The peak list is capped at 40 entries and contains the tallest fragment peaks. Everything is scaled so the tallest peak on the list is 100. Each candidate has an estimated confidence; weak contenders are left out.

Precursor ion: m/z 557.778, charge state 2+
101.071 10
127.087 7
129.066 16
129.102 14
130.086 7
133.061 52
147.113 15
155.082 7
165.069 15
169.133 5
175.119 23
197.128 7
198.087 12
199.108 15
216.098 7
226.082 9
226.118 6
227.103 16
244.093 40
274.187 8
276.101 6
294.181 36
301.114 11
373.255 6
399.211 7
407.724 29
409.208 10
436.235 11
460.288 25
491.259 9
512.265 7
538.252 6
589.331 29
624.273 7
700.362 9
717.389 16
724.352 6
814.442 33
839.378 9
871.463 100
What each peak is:
| m/z | ion |
|---|---|
| 175.119 | y1+ +R |
| 274.187 | y2+ +V |
| 373.255 | y3+ +V |
| 460.288 | y4+ +S |
| 589.331 | y5+ +E |
| 717.389 | y6+ +Q |
| 814.442 | y7+ +P |
| 407.724 | y7++ |
| 871.463 | y8+ +G |
| 436.235 | y8++ |
| 244.093 | b2+ +N[Deamidated]Q |
| 301.114 | b3+ +G |
| 700.362 | y6-NH3+ |
| 399.211 | y7-NH3++ |
| 491.259 | y9-H2O++ |
| 226.082 | b2-H2O+ |
| 216.098 | a2+ |
| 127.087 | int(GP-CO) |
| 155.082 | int(GP) |
| 226.118 | int(PQ) |
| 101.071 | imm. Q |
Match: N[Deamidated]QGPQESVVR
Certainty: 0.70
Competing matches: NQ[Deamidated]GPQESVVR (0.25)
These differ only in where the modification sits.
Protein match: Periplakin (PPL, O60437); Position in protein: 925-934; Taxon: Homo sapiens; Neutral mass: 1113.541 Da

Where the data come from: The sample was obtained from Homo sapiens. Experimental condition: material: saliva; clinical group: healthy; fraction: 6. Digestion: trypsin. Frag. method: HCD.